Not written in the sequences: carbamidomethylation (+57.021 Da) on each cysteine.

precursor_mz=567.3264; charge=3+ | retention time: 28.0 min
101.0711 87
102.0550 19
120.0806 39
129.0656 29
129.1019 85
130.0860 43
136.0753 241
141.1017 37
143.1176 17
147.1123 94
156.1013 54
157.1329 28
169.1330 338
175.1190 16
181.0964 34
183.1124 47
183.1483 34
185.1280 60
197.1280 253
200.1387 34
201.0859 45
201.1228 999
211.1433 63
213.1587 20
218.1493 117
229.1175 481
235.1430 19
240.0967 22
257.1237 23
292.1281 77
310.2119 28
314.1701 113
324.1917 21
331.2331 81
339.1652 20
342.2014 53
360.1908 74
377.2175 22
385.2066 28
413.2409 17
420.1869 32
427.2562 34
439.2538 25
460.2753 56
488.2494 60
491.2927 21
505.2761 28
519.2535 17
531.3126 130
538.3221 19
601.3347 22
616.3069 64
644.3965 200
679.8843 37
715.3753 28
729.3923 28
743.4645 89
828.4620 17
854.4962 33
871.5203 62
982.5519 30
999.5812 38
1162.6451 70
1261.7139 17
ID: DILPVYQQVLAELAK - 99%
Molecular formula: C79H130N18O23 | Theoretical neutral mass: 1698.9556 Da | Precursor error: +1.0 ppm | Bond coverage: 13 of 14 | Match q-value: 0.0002 | Measured neutral mass: 1698.957 Da
Explained peaks: Q immonium = 101.07; E immonium = 102.06; y1-H2O = 129.10; y1-NH3 = 130.09; Y immonium = 136.08; y1 = 147.11; internal-LA-CO = 157.13; internal-PV-CO = 169.13; internal-LP-CO = 183.15; internal-LA = 185.13; internal-PV = 197.13; y2-H2O = 200.14; internal-AE = 201.09; a2 = 201.12; internal-LP = 211.14; internal-VL = 213.16; y2 = 218.15; b2 = 229.12; internal-QQ = 257.12; internal-YQ = 292.13; internal-LPV = 310.21; internal-LAE = 314.17; b3-H2O = 324.19; y3 = 331.23; b3 = 342.20; internal-PVY = 360.19; internal-AELA = 385.21; internal-VLAE = 413.24; internal-YQQ = 420.19; y8-H2O(2+) = 427.26; b4 = 439.25; y4 = 460.28; internal-PVYQ = 488.25; y9-H2O(2+) = 491.29; internal-VYQQ = 519.25; y5 = 531.31; b5 = 538.32; internal-PVYQQ = 616.31; y6 = 644.40; y12(2+) = 679.88; internal-PVYQQV = 715.38; y7 = 743.46; y8-NH3 = 854.50; y8 = 871.52; y9-NH3 = 982.55; y9 = 999.58; y10 = 1162.65; y11 = 1261.71

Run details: The protease here was trypsin. The mass spectrometer used was Q Exactive HF, with HCD as the fragmentation method.